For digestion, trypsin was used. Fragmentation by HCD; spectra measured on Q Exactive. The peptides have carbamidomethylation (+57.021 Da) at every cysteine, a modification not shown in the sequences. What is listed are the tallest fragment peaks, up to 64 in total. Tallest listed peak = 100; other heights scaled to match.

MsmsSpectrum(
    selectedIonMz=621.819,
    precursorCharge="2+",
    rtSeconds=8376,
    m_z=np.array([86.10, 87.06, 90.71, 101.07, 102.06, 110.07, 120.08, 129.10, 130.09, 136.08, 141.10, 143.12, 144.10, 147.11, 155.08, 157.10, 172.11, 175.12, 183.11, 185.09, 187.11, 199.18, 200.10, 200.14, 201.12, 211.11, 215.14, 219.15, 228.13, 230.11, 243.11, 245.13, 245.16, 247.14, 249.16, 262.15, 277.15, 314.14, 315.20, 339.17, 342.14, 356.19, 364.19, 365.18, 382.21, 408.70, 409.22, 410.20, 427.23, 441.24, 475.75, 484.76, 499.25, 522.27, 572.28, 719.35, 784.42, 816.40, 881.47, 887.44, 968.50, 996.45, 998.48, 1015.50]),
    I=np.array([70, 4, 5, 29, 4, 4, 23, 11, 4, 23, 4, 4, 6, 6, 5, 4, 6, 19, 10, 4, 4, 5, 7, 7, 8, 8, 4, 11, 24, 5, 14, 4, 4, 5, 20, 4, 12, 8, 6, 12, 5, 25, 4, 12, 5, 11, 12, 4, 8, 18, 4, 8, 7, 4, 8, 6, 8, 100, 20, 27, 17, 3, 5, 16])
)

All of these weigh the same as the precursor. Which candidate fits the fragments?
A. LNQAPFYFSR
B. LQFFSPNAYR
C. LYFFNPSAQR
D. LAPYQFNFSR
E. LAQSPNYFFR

Choice A (LNQAPFYFSR). Matched fragment ions of the b and y series: 12 for A, 2 for B, 3 for C, 3 for D and 1 for E.

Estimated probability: 99%
Fragment matches: 86.10 is immonium L/I, 87.06 is immonium N, 101.07 is immonium Q, 120.08 is immonium F, 136.08 is immonium Y, 172.11 is int(QA-CO), 175.12 is y1, 200.10 is int(QA), 200.14 is a2, 211.11 is b2-NH3, 228.13 is b2, 243.11 is int(NQ), 245.13 is int(PF), 262.15 is y2, 314.14 is int(NQA), 339.17 is b3-NH3, 356.19 is b3, 408.70 is y6 2+, 409.22 is y3, 410.20 is b4-NH3, 427.23 is b4, 499.25 is y8-H2O 2+, 572.28 is y4, 719.35 is y5, 816.40 is y6, 887.44 is y7, 998.48 is y8-NH3, 1015.50 is y8